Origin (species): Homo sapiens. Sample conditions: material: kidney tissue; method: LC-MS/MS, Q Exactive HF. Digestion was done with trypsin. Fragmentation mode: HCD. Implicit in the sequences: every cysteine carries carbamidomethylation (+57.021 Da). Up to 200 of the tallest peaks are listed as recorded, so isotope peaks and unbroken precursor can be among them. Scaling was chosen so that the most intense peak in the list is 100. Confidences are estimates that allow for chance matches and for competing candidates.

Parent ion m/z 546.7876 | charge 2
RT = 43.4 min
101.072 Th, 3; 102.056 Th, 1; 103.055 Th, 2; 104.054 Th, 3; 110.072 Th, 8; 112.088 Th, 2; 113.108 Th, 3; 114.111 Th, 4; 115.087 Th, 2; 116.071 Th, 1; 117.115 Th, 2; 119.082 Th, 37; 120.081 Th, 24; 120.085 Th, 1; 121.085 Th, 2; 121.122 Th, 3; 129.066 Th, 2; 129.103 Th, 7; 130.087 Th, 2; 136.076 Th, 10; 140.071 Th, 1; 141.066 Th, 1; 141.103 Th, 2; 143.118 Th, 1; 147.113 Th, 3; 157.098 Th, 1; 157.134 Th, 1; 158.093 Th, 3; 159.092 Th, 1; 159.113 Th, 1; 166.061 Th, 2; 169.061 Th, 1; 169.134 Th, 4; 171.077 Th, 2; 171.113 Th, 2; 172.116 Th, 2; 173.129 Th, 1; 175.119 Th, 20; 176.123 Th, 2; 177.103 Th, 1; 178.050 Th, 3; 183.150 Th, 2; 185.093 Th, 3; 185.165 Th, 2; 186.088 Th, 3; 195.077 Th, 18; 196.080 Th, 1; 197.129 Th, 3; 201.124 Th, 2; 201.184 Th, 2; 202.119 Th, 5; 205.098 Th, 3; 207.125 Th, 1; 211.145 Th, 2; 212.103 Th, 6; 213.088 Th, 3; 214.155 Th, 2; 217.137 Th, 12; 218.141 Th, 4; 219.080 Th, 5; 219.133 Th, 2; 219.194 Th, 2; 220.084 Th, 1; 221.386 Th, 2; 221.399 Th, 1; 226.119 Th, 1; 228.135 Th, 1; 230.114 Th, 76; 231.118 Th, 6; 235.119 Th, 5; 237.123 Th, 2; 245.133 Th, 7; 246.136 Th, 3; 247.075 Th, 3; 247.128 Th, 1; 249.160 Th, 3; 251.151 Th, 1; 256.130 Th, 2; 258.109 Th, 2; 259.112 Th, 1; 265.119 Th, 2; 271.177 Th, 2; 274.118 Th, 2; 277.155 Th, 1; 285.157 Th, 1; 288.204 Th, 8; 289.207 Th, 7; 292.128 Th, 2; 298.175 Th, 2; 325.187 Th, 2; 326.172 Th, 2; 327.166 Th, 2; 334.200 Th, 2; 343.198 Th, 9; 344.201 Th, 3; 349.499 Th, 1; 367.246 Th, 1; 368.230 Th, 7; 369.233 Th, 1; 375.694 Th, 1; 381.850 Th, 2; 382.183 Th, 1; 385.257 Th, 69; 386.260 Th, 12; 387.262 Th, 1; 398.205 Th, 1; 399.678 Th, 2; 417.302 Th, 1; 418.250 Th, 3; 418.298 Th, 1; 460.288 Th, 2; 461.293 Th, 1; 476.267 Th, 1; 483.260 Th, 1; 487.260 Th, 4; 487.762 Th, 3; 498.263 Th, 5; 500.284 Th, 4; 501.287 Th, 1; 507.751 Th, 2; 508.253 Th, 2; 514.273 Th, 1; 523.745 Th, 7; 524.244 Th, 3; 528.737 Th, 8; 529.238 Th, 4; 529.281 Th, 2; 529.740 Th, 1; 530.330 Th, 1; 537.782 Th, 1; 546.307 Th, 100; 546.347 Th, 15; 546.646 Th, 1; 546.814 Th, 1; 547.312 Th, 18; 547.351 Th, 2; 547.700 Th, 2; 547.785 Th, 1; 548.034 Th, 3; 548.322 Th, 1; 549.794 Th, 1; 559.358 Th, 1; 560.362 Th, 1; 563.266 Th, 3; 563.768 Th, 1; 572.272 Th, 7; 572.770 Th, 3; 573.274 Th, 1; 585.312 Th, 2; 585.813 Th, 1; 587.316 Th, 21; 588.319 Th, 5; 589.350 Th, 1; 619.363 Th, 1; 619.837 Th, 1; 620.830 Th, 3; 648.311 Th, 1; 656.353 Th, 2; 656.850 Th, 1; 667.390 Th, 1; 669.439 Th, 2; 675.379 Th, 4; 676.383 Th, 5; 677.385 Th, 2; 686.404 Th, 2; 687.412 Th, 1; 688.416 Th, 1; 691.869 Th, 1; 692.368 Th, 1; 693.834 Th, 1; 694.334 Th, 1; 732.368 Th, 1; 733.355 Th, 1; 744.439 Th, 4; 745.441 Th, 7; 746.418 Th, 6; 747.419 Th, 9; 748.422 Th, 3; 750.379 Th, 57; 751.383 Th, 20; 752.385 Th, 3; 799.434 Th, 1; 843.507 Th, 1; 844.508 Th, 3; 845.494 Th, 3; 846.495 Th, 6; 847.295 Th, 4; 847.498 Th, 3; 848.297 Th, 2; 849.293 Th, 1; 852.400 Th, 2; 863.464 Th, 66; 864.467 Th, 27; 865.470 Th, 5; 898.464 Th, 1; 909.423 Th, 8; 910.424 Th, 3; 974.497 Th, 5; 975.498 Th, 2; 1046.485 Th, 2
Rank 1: TQIYSDPLR, high
Modifications: none; Elemental formula: C48H77N13O16; Error: -0.4 ppm; From protein: Dedicator of cytokinesis protein 11 (DOCK11, Q5JSL3); Location: 54-62; Taxon: Homo sapiens; Precursor neutral mass: 1091.561 Da; Residues the ladder does not order: T1-Q2
Identified fragments:
mz,ion
101.072,imm Q
112.088,imm R-17
136.076,imm Y
158.093,y_1-17
175.119,y_1
176.123,y_1 13C
183.150,internal PL-28
202.119,a_2
211.145,internal PL
212.103,b_2-18
213.088,b_2-17
230.114,b_2
231.118,b_2 13C
249.160,internal IY-28
271.177,y_2-17
277.155,internal IY
285.157,y_5-18(2+)
288.204,y_2
325.187,b_3-18
326.172,b_3-17
343.198,b_3
344.201,b_3 13C
367.246,y_3-18
368.230,y_3-17
369.233,y_3-17 13C
375.694,y_6(2+)
385.257,y_3
386.260,y_3 13C
387.262,y_3 13C2
483.260,y_4-17
487.260,y_8-18(2+)
487.762,y_8-18(2+) 13C
500.284,y_4
501.287,y_4 13C
537.782,precursor-18(2+)
587.316,y_5
588.319,y_5 13C
732.368,y_6-18
733.355,y_6-17
750.379,y_6
751.383,y_6 13C
752.385,y_6 13C2
863.464,y_7
864.467,y_7 13C
865.470,y_7 13C2
974.497,y_8-17
975.498,y_8-17 13C